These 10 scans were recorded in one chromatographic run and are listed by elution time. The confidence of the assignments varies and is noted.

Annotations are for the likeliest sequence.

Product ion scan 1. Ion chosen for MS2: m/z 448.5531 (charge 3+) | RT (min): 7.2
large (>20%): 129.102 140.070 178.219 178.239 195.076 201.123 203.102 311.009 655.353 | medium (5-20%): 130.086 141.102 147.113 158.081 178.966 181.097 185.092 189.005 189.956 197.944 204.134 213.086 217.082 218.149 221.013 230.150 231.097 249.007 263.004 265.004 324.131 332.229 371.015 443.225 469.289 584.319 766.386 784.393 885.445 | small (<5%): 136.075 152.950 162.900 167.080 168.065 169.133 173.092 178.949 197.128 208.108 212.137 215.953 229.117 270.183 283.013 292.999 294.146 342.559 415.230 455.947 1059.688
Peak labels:
* 147.113 = y1 +K
* 332.229 = y2 +K(cam)
* 469.289 = y3 +H
* 584.319 = y4 +D
* 655.353 = y5 +A
* 784.393 = y6 +E
* 885.445 = y7 +T
* 443.225 = y7²⁺
* 231.097 = b2 +ET
* 129.102 = y1-H2O
* 130.086 = y1-NH3
* 766.386 = y6-H2O
* 213.086 = b2-H2O
* 203.102 = a2
* 324.131 = internal ADH
Peptide call: ETDITEADHK(cam)K, probability 70%

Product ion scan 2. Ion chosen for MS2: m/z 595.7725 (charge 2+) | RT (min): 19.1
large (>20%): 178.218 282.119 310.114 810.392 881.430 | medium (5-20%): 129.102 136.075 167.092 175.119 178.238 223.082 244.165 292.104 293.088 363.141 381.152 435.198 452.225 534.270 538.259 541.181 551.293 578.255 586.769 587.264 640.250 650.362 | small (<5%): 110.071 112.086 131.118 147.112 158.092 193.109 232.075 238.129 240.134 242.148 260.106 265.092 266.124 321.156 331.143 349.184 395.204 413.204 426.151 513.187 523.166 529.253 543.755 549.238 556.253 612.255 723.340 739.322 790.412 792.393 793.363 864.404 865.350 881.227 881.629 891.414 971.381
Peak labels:
* 175.119 = y1 +R
* 395.204 = y3 +GY
* 452.225 = y4 +G
* 551.293 = y5 +V
* 650.362 = y6 +V
* 810.392 = y7 +C(cam)
* 881.430 = y8 +A
* 538.259 = y9²⁺ +H(cam)
* 310.114 = b2 +DH(cam)
* 381.152 = b3 +A
* 541.181 = b4 +C(cam)
* 640.250 = b5 +V
* 739.322 = b6 +V
* 158.092 = y1-NH3
* 321.156 = y2-NH3
* 435.198 = y4-NH3
* 534.270 = y5-NH3
* 793.363 = y7-NH3
* 864.404 = y8-NH3
* 292.104 = b2-H2O
* 363.141 = b3-H2O
* 523.166 = b4-H2O
* 282.119 = a2
* 513.187 = a4
* 612.255 = a5
* 586.769 = p-H2O²⁺
* 587.264 = p-NH3²⁺
* 232.075 = internal AC(cam)
* 238.129 = internal H(cam)A-CO
* 260.106 = internal C(cam)V
* 266.124 = internal H(cam)A
* 331.143 = internal AC(cam)V
* 110.071 = imm H
* 112.086 = imm R-NH3
* 136.075 = imm Y
Peptide call: DH(cam)AC(cam)VVGGYR, probability 70%; alternatively (cam)-DHAC(cam)VVGGYR, probability 5%
The doubt is over which residue is modified.

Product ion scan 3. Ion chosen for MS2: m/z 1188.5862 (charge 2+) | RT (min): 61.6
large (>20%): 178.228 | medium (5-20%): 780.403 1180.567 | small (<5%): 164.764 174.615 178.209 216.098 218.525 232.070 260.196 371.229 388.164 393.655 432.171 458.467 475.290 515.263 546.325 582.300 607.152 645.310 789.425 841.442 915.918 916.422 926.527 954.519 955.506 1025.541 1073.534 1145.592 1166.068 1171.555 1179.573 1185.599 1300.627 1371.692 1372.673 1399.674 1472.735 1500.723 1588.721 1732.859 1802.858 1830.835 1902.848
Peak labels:
* 260.196 = y2 +LK
* 475.290 = y4 +SQ
* 546.325 = y5 +A
* 789.425 = y7 +NE
* 388.164 = b4
* 645.310 = b6 +TR
* 841.442 = b8 +PV
* 954.519 = b9 +I
* 1025.541 = b10 +A
* 1185.599 = b11 +C(cam)
* 1300.627 = b12 +S(fo)
* 1399.674 = b13 +V
* 1500.723 = b14 +T
* 1830.835 = b17 +SNE
* 915.918 = b17²⁺
* 371.229 = y3-NH3
* 926.527 = a9
* 1371.692 = a13
* 1472.735 = a14
* 1802.858 = a17
* 1179.573 = p-H2O²⁺
* 432.171 = internal TSNE
* 916.422 = b17²⁺ M+1
Peptide call: AC(cam)GVTRPVIAC(cam)S(fo)VTSNEASQLK, probability 80%; alternatively AC(cam)GVTRPVIAC(cam)SVTS(fo)NEASQLK, probability 5%
The doubt is over which residue is modified.

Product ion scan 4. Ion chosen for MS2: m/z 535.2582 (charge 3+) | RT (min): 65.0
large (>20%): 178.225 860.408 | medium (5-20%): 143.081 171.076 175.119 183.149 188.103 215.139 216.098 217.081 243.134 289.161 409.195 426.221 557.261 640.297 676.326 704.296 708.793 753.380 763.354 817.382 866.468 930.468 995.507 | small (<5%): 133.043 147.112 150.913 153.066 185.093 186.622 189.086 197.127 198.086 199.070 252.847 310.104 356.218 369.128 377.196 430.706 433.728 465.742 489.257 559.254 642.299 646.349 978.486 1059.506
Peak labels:
* 175.119 = y1 +R
* 289.161 = y2 +N
* 426.221 = y3 +H
* 557.261 = y4 +M
* 704.296 = y5 +M(ox)
* 817.382 = y6 +L
* 409.195 = y6²⁺
* 930.468 = y7 +L
* 465.742 = y7²⁺
* 1059.506 = y8 +E
* 216.098 = b2 +NT
* 640.297 = y5-CH4SO
* 753.380 = y6-CH4SO
* 377.196 = y6-CH4SO²⁺
* 866.468 = y7-CH4SO
* 995.507 = y8-CH4SO
* 198.086 = b2-H2O
* 199.070 = b2-NH3
* 188.103 = a2
* 356.218 = internal LEL
Peptide call: NTSELELLM(ox)MHNR, probability 95%
Theoretical neutral mass: 1602.7494 Da

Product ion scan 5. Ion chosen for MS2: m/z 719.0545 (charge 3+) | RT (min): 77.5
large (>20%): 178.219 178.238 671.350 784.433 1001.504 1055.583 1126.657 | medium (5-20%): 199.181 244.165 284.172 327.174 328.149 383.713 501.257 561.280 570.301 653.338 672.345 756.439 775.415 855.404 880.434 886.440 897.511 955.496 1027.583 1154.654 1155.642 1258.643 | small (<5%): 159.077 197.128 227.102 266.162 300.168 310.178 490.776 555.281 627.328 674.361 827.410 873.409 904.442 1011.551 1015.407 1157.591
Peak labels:
* 284.172 = y2 +HK
* 561.280 = y4 +NY
* 674.361 = y5 +I
* 775.415 = y6 +T
* 904.442 = y7 +T(fo)
* 1001.504 = y8 +P
* 501.257 = y8²⁺
* 1157.591 = y10 +GV
* 1258.643 = y11 +T
* 570.301 = b5
* 671.350 = b6 +T
* 784.433 = b7 +I
* 897.511 = b8 +I
* 1055.583 = b10 +TG
* 1154.654 = b11 +V
* 266.162 = y2-H2O
* 886.440 = y7-H2O
* 955.496 = y17-H2O²⁺
* 653.338 = b6-H2O
* 327.174 = b6-H2O²⁺
* 383.713 = b7-H2O²⁺
* 490.776 = b9-H2O²⁺
* 756.439 = a7
* 1126.657 = a11
* 159.077 = internal TG
* 197.128 = internal VP
* 227.102 = internal PT(fo)
* 328.149 = internal PT(fo)T
* 555.281 = internal PT(fo)TIN
Peptide call: RALNDTIITGVPT(fo)TINYHK, probability 80%; alternatively RALNDTIITGVPTT(fo)INYHK, probability 10%
The doubt is over which residue is modified.

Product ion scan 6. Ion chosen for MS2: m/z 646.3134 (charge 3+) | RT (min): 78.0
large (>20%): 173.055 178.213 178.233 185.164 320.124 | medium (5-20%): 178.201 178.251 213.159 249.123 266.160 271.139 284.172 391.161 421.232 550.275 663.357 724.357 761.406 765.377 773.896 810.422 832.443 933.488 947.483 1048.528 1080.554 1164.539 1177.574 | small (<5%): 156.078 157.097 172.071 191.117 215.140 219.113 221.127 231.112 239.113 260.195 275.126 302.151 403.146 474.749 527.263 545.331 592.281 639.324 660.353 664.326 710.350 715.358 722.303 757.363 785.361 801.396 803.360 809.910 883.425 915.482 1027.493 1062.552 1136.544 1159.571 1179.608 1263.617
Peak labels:
* 284.172 = y2 +HK
* 421.232 = y3 +H
* 550.275 = y4 +E
* 663.357 = y5 +I
* 810.422 = y6 +F
* 947.483 = y7 +H
* 1048.528 = y8 +T
* 1177.574 = y9 +E
* 724.357 = y12²⁺ +GNV
* 773.896 = y13²⁺ +V
* 173.055 = b1 +(carb)-E
* 320.124 = b2 +F
* 391.161 = b3 +A
* 266.160 = y2-H2O
* 1159.571 = y9-H2O
* 715.358 = y12-H2O²⁺
* 765.377 = y13-NH3²⁺
* 271.139 = internal VGN
* 527.263 = internal HFIE
Peptide call: (carb)-EFAVGNVETHFIEHHK, probability 90%
Theoretical neutral mass: 1935.9228 Da

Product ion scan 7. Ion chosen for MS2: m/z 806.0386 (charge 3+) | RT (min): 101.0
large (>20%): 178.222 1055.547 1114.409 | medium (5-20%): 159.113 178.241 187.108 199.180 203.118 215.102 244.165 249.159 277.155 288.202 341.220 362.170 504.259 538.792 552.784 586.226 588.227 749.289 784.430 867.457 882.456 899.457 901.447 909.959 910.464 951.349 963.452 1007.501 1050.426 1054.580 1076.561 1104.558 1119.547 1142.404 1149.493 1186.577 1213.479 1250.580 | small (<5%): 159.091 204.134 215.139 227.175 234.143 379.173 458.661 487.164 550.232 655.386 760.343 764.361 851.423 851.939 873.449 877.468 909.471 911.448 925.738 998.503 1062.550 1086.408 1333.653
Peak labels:
* 204.134 = y2 +GK
* 159.113 = y3²⁺ +L
* 910.464 = y8
* 1007.501 = y9 +P
* 504.259 = y9²⁺
* 1104.558 = y10 +P
* 552.784 = y10²⁺
* 487.164 = b4
* 586.226 = b5 +V
* 749.289 = b6 +Y
* 951.349 = b8 +SD
* 1114.409 = b9 +Y
* 1213.479 = b10 +V
* 187.108 = y2-NH3
* 1186.577 = y11-NH3
* 588.227 = internal PPS(fo)YD
Peptide call: M(ox)DSHVYSDYVVPPS(fo)YDSLLGK, probability 40%; alternatively M(ox)DSHVYSDYVVPPSYDS(fo)LLGK, probability 40%
The doubt is over which residue is modified.

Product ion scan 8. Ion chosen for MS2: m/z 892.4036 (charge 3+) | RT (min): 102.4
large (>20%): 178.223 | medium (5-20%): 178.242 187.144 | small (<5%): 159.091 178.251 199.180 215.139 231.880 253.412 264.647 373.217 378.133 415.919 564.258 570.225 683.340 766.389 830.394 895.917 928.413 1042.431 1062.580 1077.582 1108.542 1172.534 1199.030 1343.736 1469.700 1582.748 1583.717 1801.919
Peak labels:
* 373.217 = y3 +PTR
* 683.340 = y5 +YF
* 830.394 = y6 +M(ox)
* 1172.534 = y9 +NDL
* 215.139 = b2 +TL
* 766.389 = y6-CH4SO
* 1108.542 = y9-CH4SO
* 187.144 = a2
Peptide call: TLDDFVEAHNTC(cam)VNDLM(ox)YFPTR via the M+1 peak, probability 60%

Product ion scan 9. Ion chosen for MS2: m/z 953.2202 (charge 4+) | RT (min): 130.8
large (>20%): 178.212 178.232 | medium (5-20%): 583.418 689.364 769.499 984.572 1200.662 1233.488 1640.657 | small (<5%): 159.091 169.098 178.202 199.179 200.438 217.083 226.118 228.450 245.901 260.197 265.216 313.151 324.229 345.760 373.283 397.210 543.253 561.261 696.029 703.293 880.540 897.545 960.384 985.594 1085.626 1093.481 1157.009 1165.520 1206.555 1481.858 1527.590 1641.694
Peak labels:
* 260.197 = y2 +LK
* 373.283 = y3 +L
* 583.418 = y5 +PI
* 769.499 = y6 +W
* 897.545 = y7 +Q
* 984.572 = y8 +S
* 1085.626 = y9 +T
* 1200.662 = y10 +D
* 1481.858 = y13 +PAI
* 703.293 = b6
* 960.384 = b9 +AAD
* 1233.488 = b12 +TGD
* 1527.590 = b14 +YM
* 1640.657 = b15 +I
* 880.540 = y7-NH3
* 226.118 = b2-H2O
* 313.151 = internal PQS
* 324.229 = internal PIL
* 397.210 = internal PAID
* 159.091 = imm W
Peptide call: DKTENDAADTGDYMIKPQSFTPAIDTSQWPILLK, probability 90%
Theoretical neutral mass: 3808.8506 Da

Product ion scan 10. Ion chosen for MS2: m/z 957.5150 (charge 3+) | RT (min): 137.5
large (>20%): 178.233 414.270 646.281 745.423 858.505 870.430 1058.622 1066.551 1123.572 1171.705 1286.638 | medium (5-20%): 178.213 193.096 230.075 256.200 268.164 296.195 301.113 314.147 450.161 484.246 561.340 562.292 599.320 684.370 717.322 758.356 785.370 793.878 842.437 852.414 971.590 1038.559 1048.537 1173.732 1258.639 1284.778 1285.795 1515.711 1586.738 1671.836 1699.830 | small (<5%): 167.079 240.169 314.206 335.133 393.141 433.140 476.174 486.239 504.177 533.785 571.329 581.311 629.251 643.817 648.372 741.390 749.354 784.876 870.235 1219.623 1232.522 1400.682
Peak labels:
* 414.270 = y4
* 561.340 = y5 +F
* 648.372 = y6 +S
* 745.423 = y7 +P
* 858.505 = y8 +L
* 1058.622 = y10 +TV
* 1171.705 = y11 +I
* 1284.778 = y12 +L
* 684.370 = b5
* 741.390 = b6 +G
* 870.430 = b7 +E
* 484.246 = b8²⁺ +P
* 1066.551 = b9 +V
* 533.785 = b9²⁺
* 1123.572 = b10 +G
* 562.292 = b10²⁺
* 1286.638 = b11 +Y
* 643.817 = b11²⁺
* 1400.682 = b12 +N
* 1515.711 = b13 +D
* 758.356 = b13²⁺
* 1586.738 = b14 +A
* 793.878 = b14²⁺
* 1699.830 = b15 +L
* 852.414 = b7-H2O
* 1048.537 = b9-H2O
* 749.354 = b13-H2O²⁺
* 784.876 = b14-H2O²⁺
* 785.370 = b14-NH3²⁺
* 256.200 = a2
* 842.437 = a7
* 1038.559 = a9
* 1258.639 = a11
* 1671.836 = a15
* 230.075 = internal ND
* 268.164 = internal PGI
* 296.195 = internal ITV-H2O
* 301.113 = internal NDA
* 314.206 = internal ITV
* 335.133 = internal GYN
* 393.141 = internal YND
* 450.161 = internal GYND
* 599.320 = internal PSFPGI
* 646.281 = internal PVGYND
Peptide call: (cam)-ILREDGEPVGYNDALITVLPSFPGIK, probability 60%

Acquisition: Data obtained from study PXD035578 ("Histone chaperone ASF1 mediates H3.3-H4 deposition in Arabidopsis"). Sample organism: Arabidopsis thaliana. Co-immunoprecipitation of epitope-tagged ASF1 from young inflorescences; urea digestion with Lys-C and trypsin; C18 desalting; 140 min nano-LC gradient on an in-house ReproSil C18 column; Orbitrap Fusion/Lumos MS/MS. Peptides were generated by digestion with trypsin. Dissociation method: HCD.